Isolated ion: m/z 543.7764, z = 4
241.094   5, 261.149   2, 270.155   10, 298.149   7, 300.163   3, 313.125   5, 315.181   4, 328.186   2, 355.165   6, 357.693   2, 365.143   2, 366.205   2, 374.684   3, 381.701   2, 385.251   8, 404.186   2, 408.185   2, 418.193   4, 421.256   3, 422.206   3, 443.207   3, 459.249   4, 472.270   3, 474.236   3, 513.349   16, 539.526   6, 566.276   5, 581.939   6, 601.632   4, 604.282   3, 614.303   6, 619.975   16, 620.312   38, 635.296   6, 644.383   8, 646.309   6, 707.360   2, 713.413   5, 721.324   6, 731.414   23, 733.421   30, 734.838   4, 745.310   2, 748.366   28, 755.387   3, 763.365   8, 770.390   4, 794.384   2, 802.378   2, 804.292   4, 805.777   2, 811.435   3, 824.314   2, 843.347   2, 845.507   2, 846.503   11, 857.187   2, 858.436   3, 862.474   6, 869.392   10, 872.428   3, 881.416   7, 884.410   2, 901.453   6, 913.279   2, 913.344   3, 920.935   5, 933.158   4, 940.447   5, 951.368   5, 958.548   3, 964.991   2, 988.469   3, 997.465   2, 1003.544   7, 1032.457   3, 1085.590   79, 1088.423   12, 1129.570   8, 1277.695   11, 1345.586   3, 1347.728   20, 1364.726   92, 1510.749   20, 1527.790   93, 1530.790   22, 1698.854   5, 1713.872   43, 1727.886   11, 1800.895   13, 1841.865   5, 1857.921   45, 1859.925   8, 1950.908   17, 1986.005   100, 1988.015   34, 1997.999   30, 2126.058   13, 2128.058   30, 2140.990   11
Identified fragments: 385.25 is y3+; 513.35 is y4+; 644.38 is y5+; 731.41 is y6+; 366.21 is y6++; 862.47 is y7+; 1277.70 is y10+; 1364.73 is y11+; 1527.79 is y12+; 1713.87 is y13+; 1800.90 is y14+; 1857.92 is y15+; 619.98 is y15+++; 1986.01 is y16+; 315.18 is b2+; 721.32 is b11++; 713.41 is y6-H2O+; 357.69 is y6-NH3++; 1347.73 is y11-NH3+; 755.39 is y12-H2O++; 920.94 is y15-NH3++; 298.15 is b2-NH3+; 355.17 is b3-NH3+; 539.53 is parent-NH3++++
Hits:
* WKGSWYSMRKMSMKIRP, probability 99%
Formula: C98H154N28O22S3; Explained intensity: 46%; Bond coverage: 12 of 16; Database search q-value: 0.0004; Protein match: Fibrinogen beta chain (FGB, P02675); Taxon: Homo sapiens; Residues whose order the peaks leave open: M8-K10, I15-P17

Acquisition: Sample from Homo sapiens. Sample details: material: pleural effusion cells; clinical group: epithelioid malignant pleural mesothelioma; extract: HLA class I peptides (W6/32 immunoprecipitation). The workflow contained no protease digestion step. Instrument = Bruker Daltonics timsTOF series.